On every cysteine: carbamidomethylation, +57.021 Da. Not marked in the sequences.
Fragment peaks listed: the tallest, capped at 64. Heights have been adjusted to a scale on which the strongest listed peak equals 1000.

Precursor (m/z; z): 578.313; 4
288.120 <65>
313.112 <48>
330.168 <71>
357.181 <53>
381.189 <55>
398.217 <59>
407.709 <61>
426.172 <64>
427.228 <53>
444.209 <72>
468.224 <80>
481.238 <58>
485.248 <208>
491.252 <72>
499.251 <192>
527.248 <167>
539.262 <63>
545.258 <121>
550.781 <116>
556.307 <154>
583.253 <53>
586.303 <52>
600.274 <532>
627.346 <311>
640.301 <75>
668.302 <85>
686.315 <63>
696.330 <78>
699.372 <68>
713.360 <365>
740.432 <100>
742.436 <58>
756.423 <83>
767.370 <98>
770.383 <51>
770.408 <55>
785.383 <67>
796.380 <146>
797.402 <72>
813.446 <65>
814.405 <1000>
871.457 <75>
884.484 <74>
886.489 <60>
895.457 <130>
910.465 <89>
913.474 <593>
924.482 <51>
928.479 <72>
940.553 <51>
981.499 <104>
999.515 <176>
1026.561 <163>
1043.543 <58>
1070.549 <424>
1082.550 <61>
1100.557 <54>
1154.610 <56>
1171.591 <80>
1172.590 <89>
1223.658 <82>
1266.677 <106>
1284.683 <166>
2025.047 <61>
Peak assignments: 398.217 -> y3, 485.248 -> y4, 600.274 -> y5, 713.360 -> y6, 357.181 -> y6++, 814.405 -> y7, 407.709 -> y7++, 913.474 -> y8, 1026.561 -> y9, 1154.610 -> y11, 2025.047 -> y20, 545.258 -> b6, 1284.683 -> b14, 381.189 -> y3-NH3, 468.224 -> y4-NH3, 583.253 -> y5-NH3, 696.330 -> y6-NH3, 895.457 -> y8-H2O, 527.248 -> b6-H2O, 1266.677 -> b14-H2O, 288.120 -> internal TAD, 330.168 -> internal TID, 499.251 -> internal PTTAGA
Candidate: ITADGSIKPTTAGAIVTIDSNHK
Estimated probability: 99%
Alternatives: -
Formula: C99H168N28O35; Matched intensity: 54%; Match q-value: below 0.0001; Organism: Caulobacter vibrioides; Residues whose order the peaks leave open: I1-A3, D4-S6, I7-A12, G13-A14, N21-K23

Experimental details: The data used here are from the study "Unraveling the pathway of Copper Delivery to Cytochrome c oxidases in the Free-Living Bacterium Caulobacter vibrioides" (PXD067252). The sample was obtained from Caulobacter vibrioides NA1000. Protein cleavage by trypsin. Mass spectrometer: timsTOF Pro.